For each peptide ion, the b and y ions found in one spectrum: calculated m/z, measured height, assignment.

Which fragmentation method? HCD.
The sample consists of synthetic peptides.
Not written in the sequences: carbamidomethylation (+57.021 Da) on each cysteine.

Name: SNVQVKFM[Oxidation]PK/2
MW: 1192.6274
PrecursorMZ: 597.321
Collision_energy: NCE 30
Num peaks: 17
147.113 5 y1
202.082 100 b2
244.166 41 y2
301.151 33 b3
391.201 12 y3
429.209 14 b4
447.249 8 y7(2+)
496.784 42 y8(2+)
528.278 10 b5
538.269 24 y4
553.805 10 y9(2+)
666.364 35 y5
765.433 41 y6
803.441 8 b7
893.491 36 y7
950.476 12 b8
992.560 14 y8

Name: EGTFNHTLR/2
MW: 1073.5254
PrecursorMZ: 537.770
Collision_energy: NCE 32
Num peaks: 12
175.119 74 y1
187.071 20 b2
288.203 23 y2
320.680 30 y5(2+)
389.251 56 y3
394.214 16 y6(2+)
444.738 43 y7(2+)
473.249 32 y8(2+)
526.310 76 y4
640.353 100 y5
787.421 42 y6
888.469 17 y7

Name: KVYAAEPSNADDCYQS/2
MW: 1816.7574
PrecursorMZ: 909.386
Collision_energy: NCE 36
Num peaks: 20
106.050 8 y1
228.171 8 b2
234.108 41 y2
391.234 16 b3
397.172 7 y3
462.271 18 b4
480.743 1 b9(2+)
516.261 7 b10(2+)
533.308 34 b5
557.202 2 y4
573.775 1 b11(2+)
662.351 100 b6
759.404 3 b7
846.436 6 b8
960.479 7 b9
1031.516 8 b10
1146.543 6 b11
1156.421 10 y10
1261.570 9 b12
1421.600 5 b13

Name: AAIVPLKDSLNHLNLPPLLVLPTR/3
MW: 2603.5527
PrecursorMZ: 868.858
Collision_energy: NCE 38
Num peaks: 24
143.081 7 b2
175.119 11 y1
256.166 71 b3
355.234 8 b4
373.219 17 y3
454.800 5 y8(2+)
486.303 11 y4
503.326 23 y9(2+)
585.372 10 y5
630.359 4 b12(2+)
686.901 3 b13(2+)
698.456 12 y6
743.922 3 b14(2+)
811.540 6 y7
908.593 22 y8
1005.646 100 y9
1020.602 3 y18(2+)
1118.730 13 y10
1122.652 10 b11
1125.670 9 y20(2+)
1175.204 2 y21(2+)
1232.772 30 y11
1345.857 12 y12
1482.916 3 y13

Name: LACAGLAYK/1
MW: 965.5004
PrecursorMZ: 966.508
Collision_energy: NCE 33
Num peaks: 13
147.113 22 y1
185.128 10 b2
310.176 49 y2
345.159 36 b3
381.213 75 y3
473.218 100 b5
494.297 30 y4
551.319 61 y5
586.302 47 b6
622.356 36 y6
657.339 37 b7
782.387 37 y7
853.424 18 y8

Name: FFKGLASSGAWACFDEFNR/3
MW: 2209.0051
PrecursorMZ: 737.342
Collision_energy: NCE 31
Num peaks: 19
175.119 17 y1
289.162 5 y2
295.144 3 b2
436.230 20 y3
494.203 5 y7(2+)
565.273 37 y4
593.345 4 b5
612.314 5 b12(2+)
664.382 15 b6
680.300 51 y5
751.414 4 b7
827.368 63 y6
895.467 5 b9
966.504 46 b10
987.399 100 y7
1058.436 73 y8
1152.584 3 b11
1223.621 9 b12
1244.515 15 y9

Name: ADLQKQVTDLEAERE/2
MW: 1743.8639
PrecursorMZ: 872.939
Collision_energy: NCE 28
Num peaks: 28
187.071 4 b2
300.155 30 b3
304.162 13 y2
428.214 36 b4
433.204 6 y3
504.241 29 y4
556.309 15 b5
633.284 17 y5
659.336 61 y11(2+)
684.367 37 b6
723.365 25 y12(2+)
746.368 49 y6
779.907 83 y13(2+)
783.436 33 b7
799.413 16 b14(2+)
837.421 8 y14(2+)
861.395 25 y7
884.484 7 b8
962.443 83 y8
999.511 15 b9
1061.511 75 y9
1112.595 5 b10
1189.570 100 y10
1241.637 7 b11
1312.674 1 b12
1317.664 44 y11
1441.717 2 b13
1445.723 6 y12

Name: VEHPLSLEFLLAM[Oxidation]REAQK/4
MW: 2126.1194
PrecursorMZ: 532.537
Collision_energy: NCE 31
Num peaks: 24
147.113 46 y1
229.118 8 b2
275.171 8 y2
332.177 3 b6(2+)
346.208 3 y3
366.177 45 b3
408.225 3 y10(3+)
425.216 34 y7(2+)
481.758 85 y8(2+)
538.300 71 y9(2+)
576.314 19 b5
611.834 100 y10(2+)
618.326 3 b16(3+)
631.352 4 y5
663.346 54 b6
676.356 50 y11(2+)
732.898 7 y12(2+)
776.414 30 y13(2+)
776.430 30 b7
849.425 18 y7
881.482 8 y15(2+)
905.473 38 b8
962.509 11 y8
1052.541 11 b9

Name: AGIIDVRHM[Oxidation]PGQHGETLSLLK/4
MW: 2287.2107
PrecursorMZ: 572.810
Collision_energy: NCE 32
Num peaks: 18
129.066 8 b2
147.113 42 y1
242.150 29 b3
260.197 17 y2
427.238 4 y12(3+)
460.313 4 y4
499.287 17 y9(2+)
606.993 74 y16(3+)
639.320 12 b18(3+)
640.354 27 y12(2+)
645.335 60 y17(3+)
646.332 14 b12(2+)
677.014 7 b19(3+)
683.030 100 y18(3+)
720.725 13 y19(3+)
739.732 31 y20(3+)
860.509 16 y8
997.568 8 y9

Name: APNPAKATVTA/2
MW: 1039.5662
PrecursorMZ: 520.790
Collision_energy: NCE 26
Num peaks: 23
169.097 22 b2
191.103 86 y2
283.140 23 b3
290.166 3 b6(2+)
290.171 3 y3
376.208 4 b8(2+)
379.724 10 y8(2+)
391.219 3 y4
425.743 8 b9(2+)
436.745 15 y9(2+)
451.230 9 b5
476.267 33 b10(2+)
485.272 83 y10(2+)
579.325 6 b6
590.351 4 y6
650.362 5 b7
661.388 7 y7
751.410 17 b8
758.441 100 y8
850.478 60 b9
872.484 36 y9
951.526 5 b10
969.536 1 y10

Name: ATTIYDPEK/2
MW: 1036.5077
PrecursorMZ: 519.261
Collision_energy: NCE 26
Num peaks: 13
147.113 5 y1
173.092 25 b2
274.140 4 b3
373.208 58 y3
382.695 7 y6(2+)
387.224 2 b4
433.219 9 y7(2+)
483.743 3 y8(2+)
488.235 15 y4
651.298 100 y5
764.383 46 y6
865.430 75 y7
966.478 4 y8

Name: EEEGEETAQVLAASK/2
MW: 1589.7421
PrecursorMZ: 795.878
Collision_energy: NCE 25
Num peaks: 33
147.113 11 y1
234.145 57 y2
259.092 51 b2
305.182 71 y3
358.719 1 y7(2+)
376.219 90 y4
388.135 24 b3
444.761 1 y9(2+)
445.157 18 b4
489.303 66 y5
509.282 2 y10(2+)
573.804 2 y11(2+)
574.199 21 b5
588.372 41 y6
602.314 3 y12(2+)
666.836 30 y13(2+)
703.242 13 b6
716.430 48 y7
731.357 4 y14(2+)
787.467 75 y8
804.289 8 b7
875.326 6 b8
888.515 100 y9
1003.385 5 b9
1017.557 97 y10
1102.453 10 b10
1146.600 19 y11
1203.622 55 y12
1215.538 5 b11
1286.575 5 b12
1332.664 29 y13
1357.612 4 b13
1444.644 1 b14

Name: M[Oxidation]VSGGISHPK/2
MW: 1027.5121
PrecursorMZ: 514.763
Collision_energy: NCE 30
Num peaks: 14
147.113 7 y1
244.166 25 y2
247.111 29 b2
334.143 10 b3
381.224 4 y3
391.711 4 y8(2+)
448.186 1 b5
468.257 9 y4
581.341 3 y5
638.362 7 y6
695.383 24 y7
782.416 100 y8
785.361 4 b8
881.484 7 y9

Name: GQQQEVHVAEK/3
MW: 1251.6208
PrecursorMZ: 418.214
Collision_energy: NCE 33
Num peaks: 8
147.113 100 y1
186.087 73 b2
276.155 32 y2
341.698 49 y6(2+)
347.193 78 y3
446.261 76 y4
583.320 64 y5
811.431 34 y7